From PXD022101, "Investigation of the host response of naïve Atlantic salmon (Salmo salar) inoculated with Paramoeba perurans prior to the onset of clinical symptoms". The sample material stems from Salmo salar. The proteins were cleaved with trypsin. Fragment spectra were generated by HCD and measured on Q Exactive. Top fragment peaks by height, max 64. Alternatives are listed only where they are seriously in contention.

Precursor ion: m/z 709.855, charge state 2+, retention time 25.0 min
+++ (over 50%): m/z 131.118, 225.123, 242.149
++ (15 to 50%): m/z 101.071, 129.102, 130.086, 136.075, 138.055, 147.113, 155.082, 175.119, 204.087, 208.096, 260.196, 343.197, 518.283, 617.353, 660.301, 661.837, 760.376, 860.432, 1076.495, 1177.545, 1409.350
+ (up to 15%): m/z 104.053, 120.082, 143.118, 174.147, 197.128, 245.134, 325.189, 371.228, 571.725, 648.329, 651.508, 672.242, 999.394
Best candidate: LQTSENEVEELK, 99%
Chemical formula: C59H99N15O25
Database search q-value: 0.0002
Organism: Salmo salar
Residues the ladder does not order: L1-Q2, S4-E5, N6-E7
Peak annotations:
101.07: immonium Q
129.10: y1-H2O
130.09: y1-NH3
147.11: y1
225.12: b2-NH3
242.15: b2
260.20: y2
325.19: b3-H2O
343.20: b3
371.23: y3-H2O
518.28: y4
617.35: y5
860.43: y7
1076.50: y9
1177.55: y10